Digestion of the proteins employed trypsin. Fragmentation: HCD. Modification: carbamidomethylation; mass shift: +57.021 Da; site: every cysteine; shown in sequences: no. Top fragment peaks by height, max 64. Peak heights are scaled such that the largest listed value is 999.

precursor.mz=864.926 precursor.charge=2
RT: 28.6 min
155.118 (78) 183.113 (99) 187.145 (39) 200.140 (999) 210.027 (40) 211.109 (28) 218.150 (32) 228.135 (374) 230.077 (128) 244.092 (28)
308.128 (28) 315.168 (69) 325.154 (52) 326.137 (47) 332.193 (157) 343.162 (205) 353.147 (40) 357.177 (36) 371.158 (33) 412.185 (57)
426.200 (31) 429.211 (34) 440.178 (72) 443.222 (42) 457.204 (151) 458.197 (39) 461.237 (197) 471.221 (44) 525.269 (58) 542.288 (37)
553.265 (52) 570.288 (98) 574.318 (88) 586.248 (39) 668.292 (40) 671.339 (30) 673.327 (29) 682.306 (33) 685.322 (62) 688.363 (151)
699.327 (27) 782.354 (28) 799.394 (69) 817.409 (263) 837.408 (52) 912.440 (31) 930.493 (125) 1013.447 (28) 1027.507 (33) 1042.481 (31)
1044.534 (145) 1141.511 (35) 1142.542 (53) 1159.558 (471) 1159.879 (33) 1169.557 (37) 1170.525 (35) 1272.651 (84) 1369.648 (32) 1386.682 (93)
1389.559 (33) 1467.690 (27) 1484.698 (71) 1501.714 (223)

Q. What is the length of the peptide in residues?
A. Number of residues: 15.

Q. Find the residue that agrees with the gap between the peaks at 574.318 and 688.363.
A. It works out to 114.045, which fits asparagine (N) (residue mass 114.043).

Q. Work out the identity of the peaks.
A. a2 (200.140), y10 (1159.558), b2 (228.135), y7 (817.409), y13 (1501.714), b3 (343.162), y4 (461.237), y3 (332.193), y6 (688.363), b4 (457.204), y9 (1044.534), int(DN) (230.077), y8 (930.493), b5 (570.288), y12 (1386.682), y5 (574.318), y11 (1272.651), b4-NH3 (440.178), y13-NH3 (1484.698), y7-H2O (799.394), a3 (315.168), b6 (685.322), y10-NH3 (1142.542), b5-NH3 (553.265), b3-H2O (325.154), b3-NH3 (326.137), int(NIEN) (471.221), y4-H2O (443.222), b6-NH3 (668.292), int(NIE) (357.177), a4 (429.211), y9-NH3 (1027.507), y2 (218.150), y12-NH3 (1369.648), b8 (912.440), y6-NH3 (671.339), int(EN) (244.092), b2-NH3 (211.109)

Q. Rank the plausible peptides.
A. NIDNIDNIENIENAK 99%

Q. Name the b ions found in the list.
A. b2, b3, b4, b5, b6 and b8.